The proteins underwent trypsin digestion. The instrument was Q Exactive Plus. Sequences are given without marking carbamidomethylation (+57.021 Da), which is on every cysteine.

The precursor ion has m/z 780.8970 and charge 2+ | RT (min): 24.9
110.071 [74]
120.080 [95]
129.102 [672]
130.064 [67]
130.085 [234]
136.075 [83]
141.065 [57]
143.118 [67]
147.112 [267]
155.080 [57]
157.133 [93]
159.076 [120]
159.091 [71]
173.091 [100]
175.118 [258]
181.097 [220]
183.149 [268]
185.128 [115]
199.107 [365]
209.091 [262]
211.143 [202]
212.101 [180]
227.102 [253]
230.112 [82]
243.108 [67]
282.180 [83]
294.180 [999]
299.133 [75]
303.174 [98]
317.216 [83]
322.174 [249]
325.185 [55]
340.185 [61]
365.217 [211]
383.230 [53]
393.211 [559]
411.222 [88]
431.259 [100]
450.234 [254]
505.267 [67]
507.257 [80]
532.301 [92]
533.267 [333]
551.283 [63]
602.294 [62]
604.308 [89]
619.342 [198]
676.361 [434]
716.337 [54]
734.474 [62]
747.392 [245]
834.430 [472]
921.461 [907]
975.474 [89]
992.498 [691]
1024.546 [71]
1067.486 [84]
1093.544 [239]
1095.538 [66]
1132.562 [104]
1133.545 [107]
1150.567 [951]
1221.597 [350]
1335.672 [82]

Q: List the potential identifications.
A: EPLAGTASSAGSTNGIK (confident, 99%)

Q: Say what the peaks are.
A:
- y(13), 1150.567
- y(10), 921.461
- y(11), 992.498
- y(1)-H2O, 129.102
- b(4)-H2O, 393.211
- y(9), 834.430
- y(7), 676.361
- a(2), 199.107
- y(14), 1221.597
- int(PL-CO), 183.149
- y(1), 147.112
- b(2)-H2O, 209.091
- b(5)-H2O, 450.234
- b(2), 227.102
- b(3)-H2O, 322.174
- y(8), 747.392
- y(12), 1093.544
- y(1)-NH3, 130.085
- int(PL), 211.143
- y(6), 619.342
- int(AGT-H2O), 212.101
- int(GT), 159.076
- int(LA), 185.128
- y(13)-NH3, 1133.545
- y(13)-H2O, 1132.562
- int(TA), 173.091
- y(4), 431.259
- int(LA-CO), 157.133
- y(5), 532.301
- y(11)-NH3, 975.474
- b(4), 411.222
- y(3), 317.216
- int(PLA), 282.180
- int(AGT), 230.112
- b(6)-H2O, 551.283
- y(14)-H2O(2+), 602.294
- b(3), 340.185
- int(GT-H2O), 141.065
- int(TA-H2O), 155.080
- a(4), 383.230

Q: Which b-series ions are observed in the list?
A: b2, b3 and b4.

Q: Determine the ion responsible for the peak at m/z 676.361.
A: m/z: 676.361 | Ion: y(7) | Description: the last 7 residues (GSTNGIK), charge 1+

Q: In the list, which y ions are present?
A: y1, y3, y4, y5, y6, y7, y8, y9, y10, y11, y12, y13 and y14.